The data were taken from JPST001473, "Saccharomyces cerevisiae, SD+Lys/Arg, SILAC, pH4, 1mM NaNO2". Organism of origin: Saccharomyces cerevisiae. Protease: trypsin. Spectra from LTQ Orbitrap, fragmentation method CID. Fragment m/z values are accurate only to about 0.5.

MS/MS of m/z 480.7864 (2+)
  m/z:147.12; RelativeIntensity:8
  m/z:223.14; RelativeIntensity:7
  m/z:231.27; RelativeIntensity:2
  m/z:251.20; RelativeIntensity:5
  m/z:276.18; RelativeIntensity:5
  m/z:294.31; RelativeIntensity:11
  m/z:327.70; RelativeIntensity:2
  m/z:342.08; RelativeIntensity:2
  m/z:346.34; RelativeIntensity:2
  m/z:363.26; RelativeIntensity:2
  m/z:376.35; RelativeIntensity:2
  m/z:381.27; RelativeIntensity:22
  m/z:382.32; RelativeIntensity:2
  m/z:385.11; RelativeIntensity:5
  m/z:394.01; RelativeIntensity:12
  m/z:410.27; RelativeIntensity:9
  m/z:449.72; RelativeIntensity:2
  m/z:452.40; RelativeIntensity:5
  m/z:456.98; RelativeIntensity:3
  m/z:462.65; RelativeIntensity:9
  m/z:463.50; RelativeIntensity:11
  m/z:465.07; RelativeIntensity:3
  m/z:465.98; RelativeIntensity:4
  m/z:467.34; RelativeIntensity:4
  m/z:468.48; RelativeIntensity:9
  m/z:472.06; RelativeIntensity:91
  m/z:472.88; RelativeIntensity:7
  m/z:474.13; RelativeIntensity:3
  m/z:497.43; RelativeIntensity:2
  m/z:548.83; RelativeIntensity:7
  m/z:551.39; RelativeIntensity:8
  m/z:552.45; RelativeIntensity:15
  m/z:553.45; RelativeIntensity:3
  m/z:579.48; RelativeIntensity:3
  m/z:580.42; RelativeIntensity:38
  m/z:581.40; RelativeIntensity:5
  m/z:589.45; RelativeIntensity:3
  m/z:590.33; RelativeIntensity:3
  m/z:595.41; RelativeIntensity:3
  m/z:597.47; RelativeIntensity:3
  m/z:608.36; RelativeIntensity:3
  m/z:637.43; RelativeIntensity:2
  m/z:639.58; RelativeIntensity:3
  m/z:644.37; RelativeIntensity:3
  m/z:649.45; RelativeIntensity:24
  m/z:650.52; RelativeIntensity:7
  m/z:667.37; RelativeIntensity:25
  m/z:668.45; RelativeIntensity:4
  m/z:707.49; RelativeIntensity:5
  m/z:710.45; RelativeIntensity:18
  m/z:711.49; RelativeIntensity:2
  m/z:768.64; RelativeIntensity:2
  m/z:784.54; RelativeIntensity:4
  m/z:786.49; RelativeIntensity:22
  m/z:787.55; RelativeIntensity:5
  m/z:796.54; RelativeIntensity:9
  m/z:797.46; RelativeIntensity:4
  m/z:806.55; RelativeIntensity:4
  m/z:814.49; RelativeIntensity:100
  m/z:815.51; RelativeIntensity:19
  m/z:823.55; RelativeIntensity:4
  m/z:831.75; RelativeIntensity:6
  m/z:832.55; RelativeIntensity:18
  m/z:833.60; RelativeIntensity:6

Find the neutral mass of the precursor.
A neutral mass of 959.558 Da follows from (m/z − 1.00728) × 2.

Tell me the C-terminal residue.
Lysine, symbol K.

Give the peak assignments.
147.12 (y(1)), 294.31 (y(2)), 381.27 (y(3)), 551.39 (y(5)), 707.49 (y(6)), 806.55 (y(7)), 410.27 (b(4)), 467.34 (b(5)), 580.42 (b(6)), 667.37 (b(7)), 814.49 (b(8)), 363.26 (y(3)-H2O), 649.45 (b(7)-H2O), 796.54 (b(8)-H2O), 552.45 (a(6)), 786.49 (a(8)), 472.06 (parent-H2O++), 581.40 (b(6) 13C), 668.45 (b(7) 13C), 815.51 (b(8) 13C)

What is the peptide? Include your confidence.
GPVRGISFK
Posterior probability: 0.99

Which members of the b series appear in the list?
b4, b5, b6, b7 and b8.

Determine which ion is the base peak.
The peak at m/z 814.49 is the ion b(8), which here means the first 8 residues (GPVRGISF), charge 1+.